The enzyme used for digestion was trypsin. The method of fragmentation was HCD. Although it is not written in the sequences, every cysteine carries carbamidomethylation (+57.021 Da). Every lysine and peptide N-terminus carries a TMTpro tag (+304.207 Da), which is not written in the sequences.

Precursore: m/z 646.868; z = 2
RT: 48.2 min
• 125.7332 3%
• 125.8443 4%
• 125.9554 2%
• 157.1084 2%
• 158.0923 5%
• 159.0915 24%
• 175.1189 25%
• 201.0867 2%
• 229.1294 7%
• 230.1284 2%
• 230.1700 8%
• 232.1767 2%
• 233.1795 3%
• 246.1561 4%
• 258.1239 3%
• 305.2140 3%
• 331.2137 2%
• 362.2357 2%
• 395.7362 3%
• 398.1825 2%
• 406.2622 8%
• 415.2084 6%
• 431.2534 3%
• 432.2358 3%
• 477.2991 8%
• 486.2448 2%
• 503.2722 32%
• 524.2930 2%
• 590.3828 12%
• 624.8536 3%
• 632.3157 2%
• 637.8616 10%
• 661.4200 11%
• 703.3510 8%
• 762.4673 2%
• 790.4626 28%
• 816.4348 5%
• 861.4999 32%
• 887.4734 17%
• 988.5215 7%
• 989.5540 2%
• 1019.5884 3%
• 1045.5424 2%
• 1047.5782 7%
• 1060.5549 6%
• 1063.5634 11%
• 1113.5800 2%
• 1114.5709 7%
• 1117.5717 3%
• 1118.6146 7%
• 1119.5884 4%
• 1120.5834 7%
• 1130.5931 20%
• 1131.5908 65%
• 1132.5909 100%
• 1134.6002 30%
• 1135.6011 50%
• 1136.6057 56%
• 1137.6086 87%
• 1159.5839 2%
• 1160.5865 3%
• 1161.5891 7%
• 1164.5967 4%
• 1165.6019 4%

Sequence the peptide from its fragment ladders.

The precursor has m/z 646.868 and charge 2+, which gives a neutral mass of 1291.721 Da.

From a start of water plus a proton (19.018), the y ions read from the C-terminal end:
y1 175.1189: +156.1011 = R
y2 246.1561: +71.0372 = A
y3 432.2358: +186.0797 = W
y4 503.2722: +71.0364 = A
y5 632.3157: +129.0435 = E
y6 703.3510: +71.0353 = A
y7 816.4348: +113.0838 = L/I
y8 887.4734: +71.0386 = A
What is left from the last y ion to MH+: 405.26 = T with the terminal +304.21

Series: b; read from: N-terminus; start: a proton (1.007):
b1 406.2622: +405.2549 = T with the terminal +304.21
b2 477.2991: +71.0369 = A
b3 590.3828: +113.0837 = L/I
b4 661.4200: +71.0372 = A
b5 790.4626: +129.0426 = E
b6 861.4999: +71.0373 = A
b7 1047.5782: +186.0783 = W
b8 1118.6146: +71.0364 = A
Whole peptide (MH+, less water) minus the last b ion: 156.10 = R

Peptide: TAIAEAWAR | calculated mass: 1291.721 Da. Caveat: nothing in these steps tells L from I.

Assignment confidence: secure
Peak identities: 157.1084 [y1-H2O]; 158.0923 [y1-NH3]; 159.0915 [immonium W]; 175.1189 [y1]; 229.1294 [y2-NH3]; 246.1561 [y2]; 305.2140 [intact tag]; 406.2622 [b1]; 415.2084 [y3-NH3]; 432.2358 [y3]; 477.2991 [b2]; 486.2448 [y4-NH3]; 503.2722 [y4]; 590.3828 [b3]; 632.3157 [y5]; 637.8616 [precursor-H2O++]; 661.4200 [b4]; 703.3510 [y6]; 762.4673 [a5]; 790.4626 [b5]; 816.4348 [y7]; 861.4999 [b6]; 887.4734 [y8]; 1019.5884 [a7]; 1047.5782 [b7]; 1118.6146 [b8]